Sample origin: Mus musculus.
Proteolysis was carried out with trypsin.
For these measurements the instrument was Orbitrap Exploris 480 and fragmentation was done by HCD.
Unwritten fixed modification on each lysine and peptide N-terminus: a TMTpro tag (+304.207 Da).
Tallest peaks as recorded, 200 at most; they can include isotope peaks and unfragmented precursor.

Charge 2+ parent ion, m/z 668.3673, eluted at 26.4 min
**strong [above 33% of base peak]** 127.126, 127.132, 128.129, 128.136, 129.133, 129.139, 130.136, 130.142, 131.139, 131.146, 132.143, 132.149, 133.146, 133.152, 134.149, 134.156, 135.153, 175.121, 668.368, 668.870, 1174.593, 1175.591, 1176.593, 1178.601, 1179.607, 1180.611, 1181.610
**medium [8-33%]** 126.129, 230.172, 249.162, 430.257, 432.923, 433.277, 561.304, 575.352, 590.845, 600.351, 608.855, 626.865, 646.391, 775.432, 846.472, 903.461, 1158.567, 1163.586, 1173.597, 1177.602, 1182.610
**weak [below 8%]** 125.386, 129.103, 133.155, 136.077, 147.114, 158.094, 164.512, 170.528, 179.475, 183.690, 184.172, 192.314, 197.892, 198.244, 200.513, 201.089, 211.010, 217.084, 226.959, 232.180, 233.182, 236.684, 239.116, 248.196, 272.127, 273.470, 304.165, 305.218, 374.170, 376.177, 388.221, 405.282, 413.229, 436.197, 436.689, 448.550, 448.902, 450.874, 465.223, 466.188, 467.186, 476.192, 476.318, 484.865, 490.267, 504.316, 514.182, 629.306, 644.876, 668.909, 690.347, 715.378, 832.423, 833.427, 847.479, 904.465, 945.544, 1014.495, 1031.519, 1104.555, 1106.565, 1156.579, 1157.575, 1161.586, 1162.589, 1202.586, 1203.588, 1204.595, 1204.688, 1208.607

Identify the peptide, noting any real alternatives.
QAAAEAVSER
Certainty: 99%
Could also be: none in contention

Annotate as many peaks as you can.
668.368: parent²⁺
129.133: tag reporter
135.153: tag reporter
131.146: tag reporter
133.146: tag reporter
132.149: tag reporter
131.139: tag reporter
128.129: tag reporter
127.126: tag reporter
668.870: parent²⁺ 13C
132.143: tag reporter
134.156: tag reporter
128.136: tag reporter
130.142: tag reporter
133.152: tag reporter
127.132: tag reporter
129.139: tag reporter
130.136: tag reporter
134.149: tag reporter
175.121: y_1
126.129: tag reporter
903.461: y_9
561.304: y_5
846.472: b_6
433.277: b_1
775.432: b_5
575.352: b_3
646.391: b_4
832.423: y_8
374.170: y_3-NH3
305.218: cleaved tag
945.544: b_7
504.316: b_2
904.465: y_9 13C
158.094: y_1-NH3
133.155: tag reporter
304.165: y_2
405.282: a_1
272.127: int AAE
690.347: y_6
833.427: y_8 13C
490.267: y_4
476.318: a_2
847.479: b_6 13C